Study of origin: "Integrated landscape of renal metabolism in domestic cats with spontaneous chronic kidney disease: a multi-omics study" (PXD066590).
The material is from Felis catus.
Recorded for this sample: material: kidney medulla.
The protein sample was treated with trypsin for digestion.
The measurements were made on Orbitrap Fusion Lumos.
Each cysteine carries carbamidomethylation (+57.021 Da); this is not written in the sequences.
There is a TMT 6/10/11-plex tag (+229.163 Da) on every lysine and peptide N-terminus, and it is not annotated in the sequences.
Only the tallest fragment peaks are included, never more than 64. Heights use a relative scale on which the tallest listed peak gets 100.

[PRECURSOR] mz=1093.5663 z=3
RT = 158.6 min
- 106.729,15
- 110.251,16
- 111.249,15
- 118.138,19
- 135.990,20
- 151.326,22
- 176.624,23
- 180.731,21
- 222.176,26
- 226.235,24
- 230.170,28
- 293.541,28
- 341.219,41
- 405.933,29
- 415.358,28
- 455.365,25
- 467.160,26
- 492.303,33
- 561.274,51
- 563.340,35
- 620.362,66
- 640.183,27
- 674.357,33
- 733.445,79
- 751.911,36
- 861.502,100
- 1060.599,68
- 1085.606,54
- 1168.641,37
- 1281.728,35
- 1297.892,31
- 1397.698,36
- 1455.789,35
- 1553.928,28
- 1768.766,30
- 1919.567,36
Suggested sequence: YVAGIQAQGGTNINDAM[Oxidation]LMAVQLLSNANR
Estimated probability: 0.45
Other contenders: YVAGIQAQGGTNINDAMLM[Oxidation]AVQLLSNANR (confidence 0.45)
Localization is not certain.
Protein match: Inter-alpha-trypsin inhibitor heavy chain 4 (ITIH4, A0ABI7XZM6); Location: 394-422; Protein's organism: Felis catus
Identified fragments, assuming the first: 861.502: b6, 733.445: b5, 1060.599: b8, 620.362: b4, 1085.606: y10, 561.274: y5, 341.219: internal-VQL, 563.340: b3, 674.357: y6, 492.303: b2, 230.170: whole tag